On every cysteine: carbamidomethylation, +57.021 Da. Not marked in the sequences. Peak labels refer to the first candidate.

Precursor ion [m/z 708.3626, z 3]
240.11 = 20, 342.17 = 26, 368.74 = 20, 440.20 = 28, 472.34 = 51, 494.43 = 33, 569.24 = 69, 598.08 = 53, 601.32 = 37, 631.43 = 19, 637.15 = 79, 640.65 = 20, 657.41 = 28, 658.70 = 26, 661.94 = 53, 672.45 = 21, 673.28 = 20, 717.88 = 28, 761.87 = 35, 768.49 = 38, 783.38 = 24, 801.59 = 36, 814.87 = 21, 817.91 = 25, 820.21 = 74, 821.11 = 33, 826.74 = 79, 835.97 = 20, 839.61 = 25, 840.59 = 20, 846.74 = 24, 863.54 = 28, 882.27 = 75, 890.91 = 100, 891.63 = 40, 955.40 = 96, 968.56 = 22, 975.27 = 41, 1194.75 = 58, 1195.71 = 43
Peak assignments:
| m/z | ion |
|---|---|
| 440.20 | y3 |
| 569.24 | y4 |
| 768.49 | y6 |
| 839.61 | y7 |
| 968.56 | y8 |
| 1194.75 | y10 |
| 598.08 | y10(2+) |
| 661.94 | y11(2+) |
| 761.87 | y13(2+) |
| 826.74 | y14(2+) |
| 890.91 | y15(2+) |
| 955.40 | y16(2+) |
| 637.15 | y16(3+) |
| 472.34 | b4 |
| 601.32 | b5 |
| 672.45 | b6 |
| 801.59 | b7 |
| 975.27 | b17(2+) |
| 783.38 | b7-H2O |
| 1195.71 | y10 isotope |
Top candidate: TLKEEAEKPEEAAKEQHR
How sure: very high
Formula: C89H147N27O33; Theoretical neutral mass: 2122.0655 Da; Precursor mass error: +0.2 ppm; Matched intensity: 62%; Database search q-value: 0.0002; Stretches of unproven order: T1-L2, P9-E10, A13-K14, Q16-H17

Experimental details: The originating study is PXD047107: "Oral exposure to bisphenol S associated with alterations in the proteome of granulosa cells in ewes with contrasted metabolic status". Biological source: Ovis aries. Experimental condition: strain: Ile-de-France; material: granulosa cells from preovulatory follicles; fraction: gel band 1. Enzyme: trypsin. Source instrument: LTQ Orbitrap Velos. Expect fragment mass errors of up to 0.5 m/z.